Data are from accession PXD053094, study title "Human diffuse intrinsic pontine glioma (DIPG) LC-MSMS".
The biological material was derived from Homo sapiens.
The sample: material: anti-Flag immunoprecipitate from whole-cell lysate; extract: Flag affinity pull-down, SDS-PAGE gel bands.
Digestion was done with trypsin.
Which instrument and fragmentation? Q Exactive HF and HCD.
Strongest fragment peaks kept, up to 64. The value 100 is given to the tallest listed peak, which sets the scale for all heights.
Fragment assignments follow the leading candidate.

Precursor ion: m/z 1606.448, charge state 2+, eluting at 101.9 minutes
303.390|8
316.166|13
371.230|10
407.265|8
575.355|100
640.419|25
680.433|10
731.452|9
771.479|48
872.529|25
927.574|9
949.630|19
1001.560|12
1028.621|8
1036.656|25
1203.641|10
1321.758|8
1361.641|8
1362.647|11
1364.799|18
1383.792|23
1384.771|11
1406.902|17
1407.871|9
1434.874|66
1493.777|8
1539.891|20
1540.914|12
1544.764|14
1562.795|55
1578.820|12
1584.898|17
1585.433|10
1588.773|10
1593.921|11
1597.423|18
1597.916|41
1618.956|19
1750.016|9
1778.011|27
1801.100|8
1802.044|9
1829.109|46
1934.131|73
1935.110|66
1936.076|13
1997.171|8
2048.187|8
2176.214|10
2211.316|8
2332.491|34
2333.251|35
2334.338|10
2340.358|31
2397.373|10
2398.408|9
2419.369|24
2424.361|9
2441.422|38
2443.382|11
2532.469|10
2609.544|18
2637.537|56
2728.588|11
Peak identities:
y3: 407.265
y5: 575.355
y7: 771.479
y8: 872.529
y9: 1001.560
y13: 1383.792
y15: 1593.921
y17: 1778.011
y21: 2176.214
b6: 640.419
b9: 949.630
b10: 1036.656
b14: 1434.874
b16: 1618.956
b18: 1829.109
b20: 1997.171
b22: 2211.316
b23: 2340.358
b24: 2441.422
b26: 2637.537
b24-NH3: 2424.361
a18: 1801.100
a26: 2609.544
parent-H2O(2+): 1597.423
parent-NH3(2+): 1597.916
int. PAF: 316.166
int. LGSL: 371.230
Top hit: RLGSLLPVLSPTSLPSPLPATLETPVPAFLK
Chance of being right: 0.90
Lower-ranked matches: none
Modified residues: none
Share of listed intensity explained: 53%
Taxon: Homo sapiens
Order not fixed by the main ion series: R1-L6, P7-L9, P11-L14, P15-S16, P17-L18, P19-A20, T21-L22, P25-V26, P27-A28, F29-K31